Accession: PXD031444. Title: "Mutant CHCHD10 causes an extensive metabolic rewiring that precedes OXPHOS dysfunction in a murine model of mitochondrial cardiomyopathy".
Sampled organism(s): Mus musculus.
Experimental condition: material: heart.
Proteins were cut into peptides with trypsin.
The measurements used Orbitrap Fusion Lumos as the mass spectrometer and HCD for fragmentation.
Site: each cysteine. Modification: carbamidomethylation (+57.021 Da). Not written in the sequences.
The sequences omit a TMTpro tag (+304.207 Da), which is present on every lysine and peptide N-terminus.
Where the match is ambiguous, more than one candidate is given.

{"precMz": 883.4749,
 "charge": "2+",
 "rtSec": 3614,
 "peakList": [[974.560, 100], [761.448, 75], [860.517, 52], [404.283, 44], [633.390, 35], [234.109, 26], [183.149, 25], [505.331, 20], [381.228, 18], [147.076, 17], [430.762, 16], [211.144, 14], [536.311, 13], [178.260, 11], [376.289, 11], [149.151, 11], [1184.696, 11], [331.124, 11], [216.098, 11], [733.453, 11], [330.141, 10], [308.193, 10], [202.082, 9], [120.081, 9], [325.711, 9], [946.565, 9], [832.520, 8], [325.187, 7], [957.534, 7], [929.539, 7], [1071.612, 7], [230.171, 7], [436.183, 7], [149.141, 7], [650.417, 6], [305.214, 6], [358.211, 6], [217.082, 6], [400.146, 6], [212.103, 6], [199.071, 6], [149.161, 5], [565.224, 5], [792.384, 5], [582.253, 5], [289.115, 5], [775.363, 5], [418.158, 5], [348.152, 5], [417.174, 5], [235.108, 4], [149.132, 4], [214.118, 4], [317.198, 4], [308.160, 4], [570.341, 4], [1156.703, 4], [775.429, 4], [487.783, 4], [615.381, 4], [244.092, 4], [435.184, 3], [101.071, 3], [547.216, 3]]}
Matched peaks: y1 (147.076); y2 (234.109); y3 (348.152); y4 (435.184); y5 (582.253); y7 (792.384); b1 (404.283); b2 (505.331); b3 (633.390); b4 (761.448); b5 (860.517); b6 (974.560); b7 (1071.612); b8 (1184.696); y2-H2O (216.098); y2-NH3 (217.082); y3-H2O (330.141); y3-NH3 (331.124); y4-H2O (417.174); y4-NH3 (418.158); y5-NH3 (565.224); y7-NH3 (775.363); b3-H2O (615.381); b6-NH3 (957.534); a1 (376.289); a4 (733.453); a5 (832.520); a6 (946.565); a8 (1156.703); internal-PI-CO (183.149); internal-SN (202.082); internal-PI (211.144); internal-NP (212.103); internal-VN (214.118); internal-FS (235.108); internal-SNS (289.115); internal-NPI (325.187); internal-PIF (358.211); internal-FSNS (436.183); Imm-Q (101.071); Imm-F (120.081); tag ion (305.214)
Call: VTQQVNPIFSNSQ (0.99)
PTMs: only the fixed ones
Monoisotopic mass: 1764.9331 Da
Precursor error: +1.2 ppm
Backbone bonds with an ion: 12 of 12
Neutral mass: 1764.935 Da
Stretches of unproven order: none